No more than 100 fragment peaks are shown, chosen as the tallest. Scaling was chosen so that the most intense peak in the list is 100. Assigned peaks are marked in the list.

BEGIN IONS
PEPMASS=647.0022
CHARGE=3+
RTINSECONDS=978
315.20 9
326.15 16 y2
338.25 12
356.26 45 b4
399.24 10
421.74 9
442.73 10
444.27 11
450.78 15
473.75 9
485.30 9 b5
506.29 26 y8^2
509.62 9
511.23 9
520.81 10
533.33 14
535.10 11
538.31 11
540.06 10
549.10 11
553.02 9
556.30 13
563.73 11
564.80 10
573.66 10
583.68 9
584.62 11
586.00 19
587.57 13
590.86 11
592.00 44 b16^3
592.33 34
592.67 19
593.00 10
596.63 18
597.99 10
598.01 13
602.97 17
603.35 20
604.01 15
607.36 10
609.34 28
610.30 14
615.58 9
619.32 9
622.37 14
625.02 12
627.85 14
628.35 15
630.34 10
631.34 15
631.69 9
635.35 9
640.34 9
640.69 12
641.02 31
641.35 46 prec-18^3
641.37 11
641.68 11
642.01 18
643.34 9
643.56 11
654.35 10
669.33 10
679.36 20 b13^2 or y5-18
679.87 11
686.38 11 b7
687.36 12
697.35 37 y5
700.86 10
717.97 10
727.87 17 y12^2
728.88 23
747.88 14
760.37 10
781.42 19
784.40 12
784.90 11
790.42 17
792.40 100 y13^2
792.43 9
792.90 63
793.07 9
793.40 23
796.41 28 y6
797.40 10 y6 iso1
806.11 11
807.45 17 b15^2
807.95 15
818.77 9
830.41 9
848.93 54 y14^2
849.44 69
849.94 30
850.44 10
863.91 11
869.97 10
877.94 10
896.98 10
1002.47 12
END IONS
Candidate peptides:
1. GGKIESNLESKVDKKC(+57.02)F, very strong, 99%
Mods: carbamidomethylation on C16 | Elemental formula: C83H139N23O28S | Calculated monoisotopic mass: 1937.9881 Da | Error: -1.7 ppm | Protein's organism: Homo sapiens | Observed mass: 1937.985 Da | Termini: one end was not made by the enzyme | Stretches of unproven order: G1-K3, S6-N7, L8-E9, S10-K11, D13-K15

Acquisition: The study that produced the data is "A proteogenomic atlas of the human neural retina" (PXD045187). The sample was sourced from Homo sapiens. The sample: material: neural retina; clinical group: healthy (no visual impairment). Digestion protease: chymotrypsin. The peptides were measured on timsTOF Pro 2. The fragment scans are low resolution (about ±0.5 m/z).